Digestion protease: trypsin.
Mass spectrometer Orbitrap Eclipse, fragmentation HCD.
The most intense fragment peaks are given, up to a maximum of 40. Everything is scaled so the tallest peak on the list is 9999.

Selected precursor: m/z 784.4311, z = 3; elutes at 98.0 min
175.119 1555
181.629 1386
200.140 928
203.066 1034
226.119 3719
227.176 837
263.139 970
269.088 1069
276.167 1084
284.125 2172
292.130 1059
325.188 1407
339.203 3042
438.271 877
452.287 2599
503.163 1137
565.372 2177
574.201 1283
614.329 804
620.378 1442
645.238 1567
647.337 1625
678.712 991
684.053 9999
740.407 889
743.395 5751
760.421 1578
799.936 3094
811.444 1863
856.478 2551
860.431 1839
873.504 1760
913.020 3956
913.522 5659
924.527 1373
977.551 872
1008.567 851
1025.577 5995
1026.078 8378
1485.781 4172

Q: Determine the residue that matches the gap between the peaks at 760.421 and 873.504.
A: A residue mass of 113.084, that of leucine or isoleucine (L/I), matches the observed gap of 113.083.

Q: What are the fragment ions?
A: {"y17^3": 684.053, "y17^2 isotope": 1026.078, "y17^2": 1025.577, "y12^2": 743.395, "y15^2 isotope": 913.522, "y12": 1485.781, "y15^2": 913.020, "y13^2": 799.936, "int. PQL": 339.203, "int. PQLL": 452.287, "y14^2": 856.478, "int. PQLLL": 565.372, "b3-H2O": 284.125, "y7": 873.504, "y5": 647.337, "y6": 760.421, "y1": 175.119, "int. VPQ": 325.188, "y2": 276.167, "b2": 203.066, "int. VPQL": 438.271}

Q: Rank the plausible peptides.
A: DSVPQLLLPEEEKLIIEETR
Reliability: 99%